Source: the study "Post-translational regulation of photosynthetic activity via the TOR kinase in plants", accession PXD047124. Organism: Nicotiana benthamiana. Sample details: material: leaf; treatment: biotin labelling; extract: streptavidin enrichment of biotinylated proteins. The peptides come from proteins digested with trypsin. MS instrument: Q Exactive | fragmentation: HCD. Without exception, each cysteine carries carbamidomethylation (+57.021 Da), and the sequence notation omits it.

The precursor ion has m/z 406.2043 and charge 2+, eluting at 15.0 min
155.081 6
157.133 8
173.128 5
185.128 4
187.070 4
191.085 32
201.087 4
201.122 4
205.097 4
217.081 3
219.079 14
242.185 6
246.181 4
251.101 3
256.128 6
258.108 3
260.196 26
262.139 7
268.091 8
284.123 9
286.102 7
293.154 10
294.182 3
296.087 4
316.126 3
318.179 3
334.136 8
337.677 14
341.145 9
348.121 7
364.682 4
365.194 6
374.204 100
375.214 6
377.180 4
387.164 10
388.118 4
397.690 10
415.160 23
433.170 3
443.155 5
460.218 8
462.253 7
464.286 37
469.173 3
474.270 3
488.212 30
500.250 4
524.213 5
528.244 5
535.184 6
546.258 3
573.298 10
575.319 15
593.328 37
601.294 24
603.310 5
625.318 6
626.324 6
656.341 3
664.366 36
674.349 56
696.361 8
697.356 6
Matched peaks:
| m/z | ion |
|---|---|
| 260.196 | y2 |
| 464.286 | y4 |
| 593.328 | y5 |
| 664.366 | y6 |
| 219.079 | b2 |
| 348.121 | b3 |
| 242.185 | y2-H2O |
| 575.319 | y5-H2O |
| 155.081 | b2-CH4SO |
| 284.123 | b3-CH4SO |
| 341.145 | b4-CH4SO |
| 488.212 | b5-CH4SO |
| 601.294 | b6-CH4SO |
| 191.085 | a2 |
| 374.204 | parent-CH4SO^2+ |
| 397.690 | parent-NH3^2+ |
| 258.108 | internal AEG |
| 316.126 | internal EGF-H2O |
| 318.179 | internal GFL |
| 334.136 | internal EGF |
Best hit: M[Oxidation]AEGFLK, probability 60% or something unlisted, probability 40%